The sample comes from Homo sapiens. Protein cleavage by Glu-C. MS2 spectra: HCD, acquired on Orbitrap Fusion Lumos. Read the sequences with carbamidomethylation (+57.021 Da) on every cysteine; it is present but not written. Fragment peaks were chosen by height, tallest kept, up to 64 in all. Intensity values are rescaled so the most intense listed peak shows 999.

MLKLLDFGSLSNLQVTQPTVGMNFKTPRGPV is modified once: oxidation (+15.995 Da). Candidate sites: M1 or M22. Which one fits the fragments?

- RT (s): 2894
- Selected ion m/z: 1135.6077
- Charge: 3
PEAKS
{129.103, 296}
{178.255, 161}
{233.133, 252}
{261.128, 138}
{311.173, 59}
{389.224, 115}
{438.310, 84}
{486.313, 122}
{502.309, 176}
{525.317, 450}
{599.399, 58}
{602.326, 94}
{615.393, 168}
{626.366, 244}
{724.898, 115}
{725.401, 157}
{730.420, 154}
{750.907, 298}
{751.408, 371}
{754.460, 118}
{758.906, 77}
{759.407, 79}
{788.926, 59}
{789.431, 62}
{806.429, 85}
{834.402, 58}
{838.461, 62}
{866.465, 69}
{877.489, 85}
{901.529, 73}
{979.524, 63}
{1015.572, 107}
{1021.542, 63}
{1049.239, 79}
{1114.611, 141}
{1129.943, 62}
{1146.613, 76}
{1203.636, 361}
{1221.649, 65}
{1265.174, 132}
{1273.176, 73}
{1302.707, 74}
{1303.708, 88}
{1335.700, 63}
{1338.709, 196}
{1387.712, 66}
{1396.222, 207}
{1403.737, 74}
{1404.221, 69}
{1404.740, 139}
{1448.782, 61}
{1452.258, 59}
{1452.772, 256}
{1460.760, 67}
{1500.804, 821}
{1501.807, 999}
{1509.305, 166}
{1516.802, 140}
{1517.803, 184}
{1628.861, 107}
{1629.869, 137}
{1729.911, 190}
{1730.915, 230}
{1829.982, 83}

The site is M1, that is, M[+15.9949]LKLLDFGSLSNLQVTQPTVGMNFKTPRGPV. M1 fits y14^2 at 750.907, y11 at 1203.636 and y14 at 1500.804; the alternative, M22, fails to.

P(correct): 0.99
Matched peaks: 233.133 -> a2; 261.128 -> b2; 389.224 -> b3; 438.310 -> b4-64; 502.309 -> b4; 525.317 -> y5; 602.326 -> y11^2; 615.393 -> b5; 626.366 -> y6; 724.898 -> b13^2; 725.401 -> b13^2+i; 730.420 -> b6; 750.907 -> y14^2; 751.408 -> y14^2+i; 754.460 -> y7; 788.926 -> b14^2; 789.431 -> b14^2+i; 806.429 -> y15-17^2; 838.461 -> b15^2; 877.489 -> b7; 901.529 -> y8; 1015.572 -> y9; 1021.542 -> b9; 1129.943 -> p-17^3; 1146.613 -> y10; 1203.636 -> y11; 1221.649 -> b11; 1302.707 -> y12; 1303.708 -> y12+i; 1335.700 -> b12; 1448.782 -> b13; 1452.258 -> y27^2; 1500.804 -> y14; 1501.807 -> y14+i; 1628.861 -> y15; 1629.869 -> y15+i; 1729.911 -> y16; 1730.915 -> y16+i